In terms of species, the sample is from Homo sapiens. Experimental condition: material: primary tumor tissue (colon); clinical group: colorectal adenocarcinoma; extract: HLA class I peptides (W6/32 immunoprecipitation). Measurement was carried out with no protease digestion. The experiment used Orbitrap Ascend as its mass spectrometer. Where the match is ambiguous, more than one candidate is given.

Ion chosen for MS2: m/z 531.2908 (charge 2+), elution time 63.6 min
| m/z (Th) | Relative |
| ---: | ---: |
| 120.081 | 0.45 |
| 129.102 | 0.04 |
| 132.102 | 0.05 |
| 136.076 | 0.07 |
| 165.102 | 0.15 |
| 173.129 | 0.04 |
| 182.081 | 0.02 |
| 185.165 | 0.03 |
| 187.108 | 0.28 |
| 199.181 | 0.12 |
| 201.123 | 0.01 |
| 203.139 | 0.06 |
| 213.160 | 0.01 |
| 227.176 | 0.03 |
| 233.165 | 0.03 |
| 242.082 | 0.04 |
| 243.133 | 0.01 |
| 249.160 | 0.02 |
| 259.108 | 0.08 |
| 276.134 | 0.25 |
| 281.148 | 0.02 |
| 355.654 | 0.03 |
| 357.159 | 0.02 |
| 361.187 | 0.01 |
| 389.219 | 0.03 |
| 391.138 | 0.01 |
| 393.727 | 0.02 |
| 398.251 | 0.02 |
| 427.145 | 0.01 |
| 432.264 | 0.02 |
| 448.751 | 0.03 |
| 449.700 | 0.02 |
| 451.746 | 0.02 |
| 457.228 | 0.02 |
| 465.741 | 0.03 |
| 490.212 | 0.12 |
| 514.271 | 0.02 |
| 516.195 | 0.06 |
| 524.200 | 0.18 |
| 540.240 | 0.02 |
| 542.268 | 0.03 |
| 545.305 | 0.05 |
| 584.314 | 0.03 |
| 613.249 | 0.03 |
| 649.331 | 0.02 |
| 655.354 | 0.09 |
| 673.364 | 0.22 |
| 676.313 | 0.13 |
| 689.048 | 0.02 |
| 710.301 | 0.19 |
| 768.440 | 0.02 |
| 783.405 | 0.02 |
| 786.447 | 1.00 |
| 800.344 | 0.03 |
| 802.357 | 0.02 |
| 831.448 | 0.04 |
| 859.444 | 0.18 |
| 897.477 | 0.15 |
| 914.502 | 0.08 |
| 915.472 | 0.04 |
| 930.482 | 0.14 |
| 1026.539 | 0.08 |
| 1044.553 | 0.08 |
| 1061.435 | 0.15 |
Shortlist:
#1 FQLQRGEAL, high, 99%
Molecular formula: C47H76N14O14; Monoisotopic mass: 1060.5665 Da; Intensity explained: 57%; Bonds covered: 6 of 8; Species: Homo sapiens; Observed mass: 1060.567 Da; Stretches of unproven order: R5-E7
Interpreted peaks:
y1: 132.102
y2: 203.139
y5: 545.305
y6: 673.364
y7: 786.447
y7++: 393.727
y8: 914.502
b2: 276.134
b3: 389.219
b7: 859.444
b8: 930.482
b8++: 465.741
y6-H2O: 655.354
y7-H2O: 768.440
y8-NH3: 897.477
y8-H2O++: 448.751
b2-NH3: 259.108
b8-NH3++: 457.228
a7: 831.448
internal LQR: 398.251
F immonium: 120.081